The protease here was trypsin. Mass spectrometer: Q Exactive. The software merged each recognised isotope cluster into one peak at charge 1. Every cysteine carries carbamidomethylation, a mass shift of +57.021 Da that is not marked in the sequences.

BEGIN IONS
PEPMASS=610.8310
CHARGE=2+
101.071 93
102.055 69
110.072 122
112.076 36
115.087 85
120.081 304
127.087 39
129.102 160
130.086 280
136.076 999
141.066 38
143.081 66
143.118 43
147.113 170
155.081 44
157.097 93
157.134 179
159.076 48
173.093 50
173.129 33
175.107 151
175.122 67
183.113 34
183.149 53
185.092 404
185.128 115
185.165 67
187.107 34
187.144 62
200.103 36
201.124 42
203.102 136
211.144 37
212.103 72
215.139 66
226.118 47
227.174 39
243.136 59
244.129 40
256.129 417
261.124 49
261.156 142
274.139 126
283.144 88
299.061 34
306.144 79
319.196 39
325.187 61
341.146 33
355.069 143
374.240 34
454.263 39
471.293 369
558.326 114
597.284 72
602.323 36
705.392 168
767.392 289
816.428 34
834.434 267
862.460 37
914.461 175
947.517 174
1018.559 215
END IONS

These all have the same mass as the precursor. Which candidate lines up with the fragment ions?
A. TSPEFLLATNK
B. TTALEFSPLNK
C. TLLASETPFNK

B; TTALEFSPLNK.

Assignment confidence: very strong
Interpreted peaks: [(102.06, "immonium E"), (120.08, "immonium F"), (129.10, "y1-H2O"), (130.09, "y1-NH3"), (147.11, "y1"), (155.08, "internal TA-H2O"), (157.13, "internal AL-CO"), (173.09, "internal TA"), (175.11, "a2"), (183.15, "internal PL-CO"), (185.09, "b2-H2O"), (185.13, "internal AL"), (203.10, "b2"), (211.14, "internal PL"), (215.14, "internal LE-CO"), (243.14, "internal LE"), (244.13, "y2-NH3"), (256.13, "b3-H2O"), (261.16, "y2"), (274.14, "b3"), (325.19, "internal PLN"), (374.24, "y3"), (454.26, "y4-NH3"), (471.29, "y4"), (558.33, "y5"), (602.32, "p-NH3(2+)"), (705.39, "y6"), (816.43, "y7-H2O"), (834.43, "y7"), (947.52, "y8"), (1018.56, "y9")]